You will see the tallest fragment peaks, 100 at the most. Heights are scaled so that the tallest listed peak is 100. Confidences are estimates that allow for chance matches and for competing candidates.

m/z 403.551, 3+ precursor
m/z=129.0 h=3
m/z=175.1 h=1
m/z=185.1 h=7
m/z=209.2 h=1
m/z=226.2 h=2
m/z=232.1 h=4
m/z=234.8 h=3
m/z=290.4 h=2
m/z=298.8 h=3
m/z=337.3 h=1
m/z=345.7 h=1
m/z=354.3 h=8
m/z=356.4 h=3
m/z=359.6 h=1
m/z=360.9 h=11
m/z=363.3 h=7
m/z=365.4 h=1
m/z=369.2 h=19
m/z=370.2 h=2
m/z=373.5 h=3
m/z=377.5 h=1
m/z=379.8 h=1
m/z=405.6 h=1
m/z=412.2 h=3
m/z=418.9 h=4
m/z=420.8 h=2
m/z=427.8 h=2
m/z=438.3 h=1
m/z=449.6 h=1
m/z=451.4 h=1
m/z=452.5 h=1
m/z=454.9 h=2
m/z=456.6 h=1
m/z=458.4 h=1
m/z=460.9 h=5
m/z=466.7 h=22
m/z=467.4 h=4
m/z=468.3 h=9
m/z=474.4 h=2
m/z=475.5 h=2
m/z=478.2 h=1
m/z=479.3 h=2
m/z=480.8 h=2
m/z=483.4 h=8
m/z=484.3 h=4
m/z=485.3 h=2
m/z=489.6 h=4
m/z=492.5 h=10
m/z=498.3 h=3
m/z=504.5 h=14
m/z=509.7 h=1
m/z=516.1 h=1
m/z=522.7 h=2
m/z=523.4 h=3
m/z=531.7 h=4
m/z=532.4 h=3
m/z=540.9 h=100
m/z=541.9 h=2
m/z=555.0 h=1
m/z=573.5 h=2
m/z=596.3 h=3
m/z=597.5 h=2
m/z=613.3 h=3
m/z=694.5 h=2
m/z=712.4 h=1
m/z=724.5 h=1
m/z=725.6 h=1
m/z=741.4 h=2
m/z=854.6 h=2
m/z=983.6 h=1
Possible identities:
1. KPEEEKVHGR | 99%
PTMs: none | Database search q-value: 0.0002 | Protein match: Protein FAM81A (Fam81a, D4A7T8)
Assigned peaks:
540.9 y9²⁺
369.2 y3
360.9 y9³⁺
492.5 y8²⁺
468.3 y4
483.4 y8-H2O²⁺
363.3 y6²⁺
185.1 y3²⁺
232.1 y2
613.3 b5
234.8 y4²⁺
427.8 y7²⁺
370.2 y3+i
741.4 b6

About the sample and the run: Protease: trypsin. Fragment m/z values are accurate only to about 0.5.